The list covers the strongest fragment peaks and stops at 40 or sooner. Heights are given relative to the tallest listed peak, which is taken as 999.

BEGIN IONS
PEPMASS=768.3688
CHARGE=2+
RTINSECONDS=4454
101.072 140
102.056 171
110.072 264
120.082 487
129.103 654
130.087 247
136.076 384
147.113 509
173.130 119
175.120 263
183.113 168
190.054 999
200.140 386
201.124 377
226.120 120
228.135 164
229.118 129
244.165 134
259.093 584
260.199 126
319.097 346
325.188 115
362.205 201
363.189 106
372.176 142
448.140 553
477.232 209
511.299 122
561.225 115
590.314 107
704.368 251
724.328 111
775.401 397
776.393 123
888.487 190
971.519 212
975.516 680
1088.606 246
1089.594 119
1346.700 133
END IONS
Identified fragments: y1 = 147.113, y3 = 362.205, y4 = 477.232, y5 = 590.314, y7 = 775.401, y8 = 888.487, y9 = 975.516, y10 = 1088.606, b1 = 190.054, b2 = 319.097, b3 = 448.140, b4 = 561.225, y1-H2O = 129.103, y1-NH3 = 130.087, IS-CO internal = 173.130, IS-H2O internal = 183.113, NL-CO internal = 200.140, IS internal = 201.124, NL internal = 228.135, LD internal = 229.118, EE internal = 259.093, EEI internal = 372.176, imm. E = 102.056
Match: [+42.0106]-M[+15.9949]EEISLANLDTNK
Estimated probability: 99%
Chemical formula: C63H106N16O26S
Calculated monoisotopic mass: 1534.7185 Da
Mass error: +3.0 ppm
Matched intensity: 71%
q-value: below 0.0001
Source protein: Ataxin-7-like protein 3B (ATXN7L3B, Q96GX2)
Location: 1-13

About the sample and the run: Sample origin: Homo sapiens. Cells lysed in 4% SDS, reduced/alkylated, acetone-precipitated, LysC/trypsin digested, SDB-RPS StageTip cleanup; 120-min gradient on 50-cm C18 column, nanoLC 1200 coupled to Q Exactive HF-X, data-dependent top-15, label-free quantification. Experimental condition: strain: U-2 OS; material: cells. Peptides were generated by digestion with trypsin. These are HCD spectra.